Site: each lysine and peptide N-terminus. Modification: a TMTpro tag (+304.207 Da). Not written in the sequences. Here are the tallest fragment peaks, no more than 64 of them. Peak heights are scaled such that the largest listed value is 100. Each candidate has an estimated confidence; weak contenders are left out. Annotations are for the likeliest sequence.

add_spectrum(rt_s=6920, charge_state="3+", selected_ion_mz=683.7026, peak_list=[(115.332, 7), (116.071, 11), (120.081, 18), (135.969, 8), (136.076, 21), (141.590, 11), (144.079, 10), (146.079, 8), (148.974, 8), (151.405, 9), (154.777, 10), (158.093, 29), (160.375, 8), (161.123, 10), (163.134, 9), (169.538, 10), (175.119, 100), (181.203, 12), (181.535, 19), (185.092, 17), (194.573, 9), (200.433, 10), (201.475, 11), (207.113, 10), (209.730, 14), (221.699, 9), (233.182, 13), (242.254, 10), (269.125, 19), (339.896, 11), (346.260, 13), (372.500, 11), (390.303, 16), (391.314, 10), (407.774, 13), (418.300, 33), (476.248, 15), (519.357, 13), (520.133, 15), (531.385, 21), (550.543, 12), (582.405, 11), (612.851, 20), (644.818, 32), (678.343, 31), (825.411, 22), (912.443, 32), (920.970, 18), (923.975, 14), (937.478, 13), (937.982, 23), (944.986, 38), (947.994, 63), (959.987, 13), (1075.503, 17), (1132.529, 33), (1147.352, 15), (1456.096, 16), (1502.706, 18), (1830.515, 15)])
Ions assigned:
m/z 175.119: y1 +R
m/z 476.248: y4 +TAE
m/z 678.343: y6 +TT
m/z 825.411: y7 +F
m/z 912.443: y8 +S
m/z 1075.503: y9 +Y
m/z 1132.529: y10 +G
m/z 644.818: y11 2+ +R
m/z 418.300: b1 +I
m/z 531.385: b2 +L
m/z 612.851: b8 2+
m/z 158.093: y1-NH3
m/z 390.303: a1
m/z 120.081: imm(F)
m/z 136.076: imm(Y)
Best match: ILTERGYSFTTTAER
Match confidence: 99%
Mods: only the fixed ones | Formula: C84[13C]7H146N22[15N]2O29 | Calculated monoisotopic mass: 2048.0863 Da | Precursor mass error: -0.2 ppm | Explained intensity: 41% | Bonds covered: 10 of 14 | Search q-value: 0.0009 | Measured neutral mass: 2048.086 Da | Order not shown by the fragments: T3-E4, T12-E14

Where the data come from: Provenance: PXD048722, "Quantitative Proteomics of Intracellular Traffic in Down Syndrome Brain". Sample species: Mus musculus. Sample conditions: strain: Ts65Dn x B6C3F1 offspring; material: cerebral cortex synaptic fraction; extract: Triton-insoluble synaptic fraction. The proteins had been digested by trypsin. The data come from Orbitrap Fusion.